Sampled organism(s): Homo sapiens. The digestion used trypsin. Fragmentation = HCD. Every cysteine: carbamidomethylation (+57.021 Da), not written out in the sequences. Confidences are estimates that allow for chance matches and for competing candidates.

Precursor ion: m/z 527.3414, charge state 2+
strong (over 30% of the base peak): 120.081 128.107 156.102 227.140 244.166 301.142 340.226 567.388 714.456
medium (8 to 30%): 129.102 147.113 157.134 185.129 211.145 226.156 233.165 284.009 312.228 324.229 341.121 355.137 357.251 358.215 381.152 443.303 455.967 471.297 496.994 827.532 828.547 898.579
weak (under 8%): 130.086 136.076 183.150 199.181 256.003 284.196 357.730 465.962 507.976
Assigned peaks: 147.113 y1+ +K; 244.166 y2+ +P; 357.251 y3+ +L; 567.388 y5+ +PL; 284.196 y5++; 714.456 y6+ +F; 357.730 y6++; 898.579 y8+ +AL; 156.102 b1+ +[+42.0106]-L; 227.140 b2+ +A; 340.226 b3+ +L; 129.102 y1-H2O+; 130.086 y1-NH3+; 226.156 y2-H2O+; 128.107 a1+; 312.228 a3+; 157.134 internal AL-CO; 183.150 internal PL-CO; 185.129 internal AL; 211.145 internal PL; 324.229 internal PLL; 358.215 internal LFP; 471.297 internal LFPL; 120.081 F immonium
Proposed sequence: [+42.0106]-LALFPLLPK (high)
Chemical formula: C54H88N10O11
Theoretical neutral mass: 1052.6634 Da
Mass error: +4.6 ppm
Explained intensity: 76%
Backbone bonds with an ion: 7 of 8
Protein match: E3 SUMO-protein ligase ZBED1 (ZBED1, O96006)
Precursor neutral mass: 1052.668 Da
Order not fixed by the main ion series: P5-L6